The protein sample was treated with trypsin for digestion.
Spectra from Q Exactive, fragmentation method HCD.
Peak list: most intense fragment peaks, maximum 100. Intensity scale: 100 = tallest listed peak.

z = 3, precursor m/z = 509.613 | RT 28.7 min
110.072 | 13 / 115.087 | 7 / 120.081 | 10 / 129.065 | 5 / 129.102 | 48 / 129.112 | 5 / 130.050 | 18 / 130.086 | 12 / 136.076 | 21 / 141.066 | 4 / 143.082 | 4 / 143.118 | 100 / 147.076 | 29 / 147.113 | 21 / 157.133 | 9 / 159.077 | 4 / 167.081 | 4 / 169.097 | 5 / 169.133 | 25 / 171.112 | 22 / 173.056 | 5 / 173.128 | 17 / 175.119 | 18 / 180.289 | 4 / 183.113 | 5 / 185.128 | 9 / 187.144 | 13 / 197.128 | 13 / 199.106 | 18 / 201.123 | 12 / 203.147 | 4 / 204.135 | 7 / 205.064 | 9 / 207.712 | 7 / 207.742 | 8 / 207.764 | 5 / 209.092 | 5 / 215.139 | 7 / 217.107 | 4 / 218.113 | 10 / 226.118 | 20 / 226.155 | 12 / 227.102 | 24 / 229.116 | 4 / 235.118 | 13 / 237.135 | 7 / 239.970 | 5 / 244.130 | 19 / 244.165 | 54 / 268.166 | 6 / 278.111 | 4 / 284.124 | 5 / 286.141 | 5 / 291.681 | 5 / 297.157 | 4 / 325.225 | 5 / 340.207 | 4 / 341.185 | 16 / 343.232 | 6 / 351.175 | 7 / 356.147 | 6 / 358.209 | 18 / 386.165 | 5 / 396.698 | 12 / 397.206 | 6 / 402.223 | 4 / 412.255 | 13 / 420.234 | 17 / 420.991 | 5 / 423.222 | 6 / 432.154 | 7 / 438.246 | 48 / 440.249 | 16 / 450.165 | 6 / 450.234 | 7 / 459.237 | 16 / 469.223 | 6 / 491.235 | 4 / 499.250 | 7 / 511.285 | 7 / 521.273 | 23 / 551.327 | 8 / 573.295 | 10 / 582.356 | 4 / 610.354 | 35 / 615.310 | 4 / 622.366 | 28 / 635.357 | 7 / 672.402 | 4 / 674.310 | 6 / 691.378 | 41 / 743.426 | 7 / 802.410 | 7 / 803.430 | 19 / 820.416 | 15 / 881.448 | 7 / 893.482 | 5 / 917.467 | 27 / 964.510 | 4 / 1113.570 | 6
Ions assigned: 129.102 -> y1-H2O | 130.086 -> y1-NH3 | 136.076 -> Y immonium | 143.118 -> a2 | 147.113 -> y1 | 171.112 -> b2 | 199.106 -> b4-NH3++ | 226.155 -> y2-H2O | 244.165 -> y2 | 284.124 -> internal PEG | 286.141 -> b3 | 325.225 -> internal KPV | 341.185 -> y3-NH3 | 358.209 -> y3 | 397.206 -> b4-NH3 | 423.222 -> internal PVPE | 440.249 -> internal DKPV | 450.234 -> y8-H2O++ | 459.237 -> y8++ | 511.285 -> b5 | 521.273 -> y4 | 582.356 -> a6 | 610.354 -> b6 | 674.310 -> internal PEGLYN | 691.378 -> y6 | 802.410 -> y7-H2O | 820.416 -> y7 | 893.482 -> b9 | 917.467 -> y8
Matches: {"GIDKPVPEGLYNPK": "confident"}
Modified residues: none
Elemental formula: C70H111N17O21
Monoisotopic mass: 1525.8140 Da
Backbone bonds with an ion: 11 of 13
Measured neutral mass: 1525.817 Da